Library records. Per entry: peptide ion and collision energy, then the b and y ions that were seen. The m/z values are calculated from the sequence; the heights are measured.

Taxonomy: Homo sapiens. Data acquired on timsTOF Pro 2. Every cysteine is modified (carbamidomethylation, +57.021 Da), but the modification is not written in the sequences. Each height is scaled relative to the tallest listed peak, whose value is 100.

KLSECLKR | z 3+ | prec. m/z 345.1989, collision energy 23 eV
288.668;10 "y4²⁺" | 303.214;53 "y2" | 329.218;28 "b3" | 396.705;67 "y6²⁺" | 416.298;88 "y3" | 453.247;33 "y7²⁺" | 458.261;11 "b4" | 576.329;100 "y4" | 705.371;49 "y5" | 792.403;51 "y6"

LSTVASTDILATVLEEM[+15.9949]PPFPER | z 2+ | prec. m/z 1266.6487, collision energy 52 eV
401.214;88 "y3" | 645.336;47 "y5" | 742.388;45 "y6" | 888.467;20 "b9" | 1001.551;71 "b10" | 1147.509;43 "y9" | 1260.593;55 "y10" | 1359.661;51 "y11" | 1531.746;55 "y13" | 1644.830;100 "y14"

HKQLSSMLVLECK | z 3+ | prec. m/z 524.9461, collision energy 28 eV
307.143;48 "y2" | 394.220;44 "b3" | 406.708;22 "b7²⁺" | 436.186;23 "y3" | 463.250;54 "b8²⁺" | 507.304;32 "b4" | 512.784;70 "b9²⁺" | 549.270;100 "y4" | 569.326;27 "b10²⁺" | 594.336;37 "b5" |
648.339;75 "y5" | 681.368;23 "b6" | 761.423;43 "y6" | 812.408;31 "b7" | 892.463;50 "y7" | 925.492;40 "b8" | 1066.527;52 "y9"

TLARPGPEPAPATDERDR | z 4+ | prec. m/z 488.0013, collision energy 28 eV
288.148;27 "y4²⁺" | 290.146;38 "y2" | 345.662;59 "y5²⁺" | 347.206;51 "b7²⁺" | 396.186;48 "y6²⁺" | 411.727;37 "b8²⁺" | 431.704;66 "y7²⁺" | 442.277;22 "b4" | 480.231;62 "y8²⁺" | 515.749;71 "y9²⁺" |
539.330;100 "b5" | 564.276;31 "y10²⁺" | 575.290;24 "y4" | 596.352;70 "b6" | 690.317;56 "y5" | 693.404;41 "b7" | 754.360;20 "y14²⁺" | 791.364;70 "y6" | 822.447;29 "b8" | 959.454;22 "y8" |
1353.639;30 "y12"

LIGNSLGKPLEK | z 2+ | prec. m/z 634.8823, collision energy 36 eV
276.155;23 "y2" | 284.197;75 "b3" | 389.239;20 "y3" | 398.240;42 "b4" | 485.272;42 "b5" | 486.292;73 "y4" | 614.387;12 "y5" | 671.409;81 "y6" | 784.493;100 "y7" | 871.525;36 "y8" |
985.568;49 "y9" | 1042.589;28 "y10"

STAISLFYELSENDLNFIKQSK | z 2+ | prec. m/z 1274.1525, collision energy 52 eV
260.124;33 "b3" | 362.203;96 "y3" | 460.240;39 "b5" | 573.324;58 "b6" | 603.382;13 "y5" | 883.456;34 "b8" | 977.578;100 "y8" | 1012.499;13 "b9" | 1092.605;24 "y9" | 1422.722;22 "y12" |
1570.727;52 "b14" | 1664.849;51 "y14"

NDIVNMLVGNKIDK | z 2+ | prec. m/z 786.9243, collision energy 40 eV
343.161;75 "b3" | 442.230;26 "b4" | 503.319;27 "y4" | 617.362;27 "y5" | 674.383;67 "y6" | 687.313;50 "b6" | 773.452;36 "y7" | 800.397;100 "b7" | 886.536;16 "y8" | 1017.576;35 "y9" |
1131.619;43 "y10" | 1198.625;62 "b11" | 1230.688;60 "y11"

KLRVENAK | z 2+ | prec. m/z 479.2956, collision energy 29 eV
560.304;30 "y5" | 626.398;51 "b5" | 740.441;100 "b6" | 811.478;31 "b7" | 829.489;66 "y7"

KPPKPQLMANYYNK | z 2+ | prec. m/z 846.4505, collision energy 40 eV
261.156;58 "y2" | 323.208;83 "b3" | 424.219;65 "y3" | 451.303;100 "b4" | 548.355;17 "b5" | 587.282;42 "y4" | 701.325;68 "y5" | 772.362;32 "y6" | 903.403;68 "y7" | 991.576;46 "b9" |
1105.619;33 "b10" | 1144.546;96 "y9" | 1241.598;68 "y10" | 1268.682;65 "b11" | 1369.693;18 "y11" | 1431.745;14 "b12" | 1466.746;29 "y12"

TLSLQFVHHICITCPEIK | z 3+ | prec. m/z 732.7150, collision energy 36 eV
215.139;26 "b2" | 302.171;30 "b3" | 415.255;46 "b4" | 486.292;90 "y4" | 532.288;14 "b9²⁺" | 635.818;32 "y10²⁺" | 646.323;35 "y5" | 668.845;42 "b11²⁺" | 704.347;54 "y11²⁺" | 725.387;48 "b12²⁺" |
747.371;61 "y6" | 753.881;81 "y12²⁺" | 775.911;31 "b13²⁺" | 827.416;40 "y13²⁺" | 855.926;86 "b14²⁺" | 860.455;13 "y7" | 891.445;60 "y14²⁺" | 926.509;30 "b8" | 947.987;67 "y15²⁺" | 968.974;80 "b16²⁺" |
991.503;100 "y16²⁺" | 1020.485;58 "y8" | 1176.652;14 "b10" | 1270.628;58 "y10" | 1336.683;12 "b11" | 1407.687;54 "y11"

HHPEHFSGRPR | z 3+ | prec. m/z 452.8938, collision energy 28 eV
272.172;22 "y2" | 275.125;41 "b2" | 360.201;29 "y6²⁺" | 428.730;100 "y7²⁺" | 485.294;21 "y4" | 493.252;14 "y8²⁺" | 501.220;33 "b4" | 541.778;73 "y9²⁺" | 572.326;28 "y5" | 610.308;27 "y10²⁺" |
638.279;11 "b5" | 719.395;49 "y6" | 856.454;26 "y7" | 985.496;32 "y8"